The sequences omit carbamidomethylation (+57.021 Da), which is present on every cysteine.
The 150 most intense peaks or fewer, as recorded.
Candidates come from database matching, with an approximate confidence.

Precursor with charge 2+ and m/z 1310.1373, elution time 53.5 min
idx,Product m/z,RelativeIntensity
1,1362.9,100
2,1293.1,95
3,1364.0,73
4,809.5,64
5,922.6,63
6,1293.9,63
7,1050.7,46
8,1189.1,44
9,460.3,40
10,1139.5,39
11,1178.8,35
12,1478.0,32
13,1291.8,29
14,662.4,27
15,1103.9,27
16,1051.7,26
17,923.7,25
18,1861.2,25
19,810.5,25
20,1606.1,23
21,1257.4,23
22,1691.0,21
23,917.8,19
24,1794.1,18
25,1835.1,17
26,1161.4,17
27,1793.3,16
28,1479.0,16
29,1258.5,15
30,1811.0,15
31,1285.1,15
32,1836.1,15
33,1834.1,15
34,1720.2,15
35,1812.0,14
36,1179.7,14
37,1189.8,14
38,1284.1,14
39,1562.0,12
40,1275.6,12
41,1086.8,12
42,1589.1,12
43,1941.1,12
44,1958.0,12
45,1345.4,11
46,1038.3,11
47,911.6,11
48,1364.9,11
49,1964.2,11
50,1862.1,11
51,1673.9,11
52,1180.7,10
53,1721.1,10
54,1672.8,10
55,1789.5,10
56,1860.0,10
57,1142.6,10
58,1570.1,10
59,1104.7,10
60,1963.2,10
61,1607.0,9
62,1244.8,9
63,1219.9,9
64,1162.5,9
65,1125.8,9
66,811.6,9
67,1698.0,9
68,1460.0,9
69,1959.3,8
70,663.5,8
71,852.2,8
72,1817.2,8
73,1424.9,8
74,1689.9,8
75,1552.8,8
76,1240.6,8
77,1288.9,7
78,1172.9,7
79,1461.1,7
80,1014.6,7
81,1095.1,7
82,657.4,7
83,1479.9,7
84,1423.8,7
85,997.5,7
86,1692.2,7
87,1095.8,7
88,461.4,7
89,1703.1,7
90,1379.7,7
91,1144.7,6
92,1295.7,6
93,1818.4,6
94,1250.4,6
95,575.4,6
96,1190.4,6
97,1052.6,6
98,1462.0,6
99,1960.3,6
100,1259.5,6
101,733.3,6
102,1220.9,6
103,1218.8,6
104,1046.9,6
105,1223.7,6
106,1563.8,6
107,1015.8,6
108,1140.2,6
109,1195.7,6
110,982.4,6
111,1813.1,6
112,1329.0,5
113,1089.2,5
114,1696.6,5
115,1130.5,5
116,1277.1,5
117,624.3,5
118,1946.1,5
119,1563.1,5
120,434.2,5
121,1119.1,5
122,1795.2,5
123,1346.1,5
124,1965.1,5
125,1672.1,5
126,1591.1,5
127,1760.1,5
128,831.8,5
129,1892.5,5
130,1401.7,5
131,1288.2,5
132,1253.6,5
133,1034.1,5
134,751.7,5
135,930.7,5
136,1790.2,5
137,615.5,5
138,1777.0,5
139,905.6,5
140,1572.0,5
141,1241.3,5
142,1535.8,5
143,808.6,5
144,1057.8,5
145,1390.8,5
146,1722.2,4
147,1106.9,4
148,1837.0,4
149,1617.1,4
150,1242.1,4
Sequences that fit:
1. NEVANEENNQDALQKLFSDIATR | near certain
Mods: none; Chemical formula: C109H175N33O42; Mass error: +1.1 ppm; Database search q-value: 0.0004; Source protein: Large ribosomal subunit protein bL17 (rplQ, P20277); Residues whose order the peaks leave open: N1-E2, A4-E6, I20-R23
Peaks accounted for: 460.3 is y4; 461.4 is y4+i; 575.4 is y5; 657.4 is b6; 662.4 is y6; 663.5 is y6+i; 809.5 is y7; 810.5 is y7+i; 905.6 is y8-NH3; 917.8 is y16^2; 922.6 is y8; 923.7 is y8+i; 997.5 is b9-NH3; 1014.6 is b9; 1015.8 is b9+i; 1050.7 is y9; 1051.7 is y9+i; 1139.5 is y20^2; 1142.6 is b10; 1178.8 is y10; 1179.7 is y10+i; 1189.1 is y21^2; 1240.6 is b11-NH3; 1291.8 is y11; 1362.9 is y12; 1364.0 is y12+i; 1478.0 is y13; 1479.0 is y13+i; 1552.8 is b14-NH3; 1606.1 is y14; 1607.0 is y14+i; 1811.0 is b16; 1812.0 is b16+i; 1834.1 is y16; 1835.1 is y16+i; 1946.1 is y17-NH3; 1958.0 is b17; 1963.2 is y17; 1964.2 is y17+i

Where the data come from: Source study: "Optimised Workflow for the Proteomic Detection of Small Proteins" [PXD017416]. The specimen is from Bacillus subtilis subsp. subtilis str. 168. Sample conditions: strain: 168 trp+; material: cells (intracellular proteins); extract: Arg-C digest; method: LTQ Orbitrap Elite, CID. Spectra were acquired by CID fragmentation. Low-resolution MS/MS; allow 0.5 m/z on fragment masses.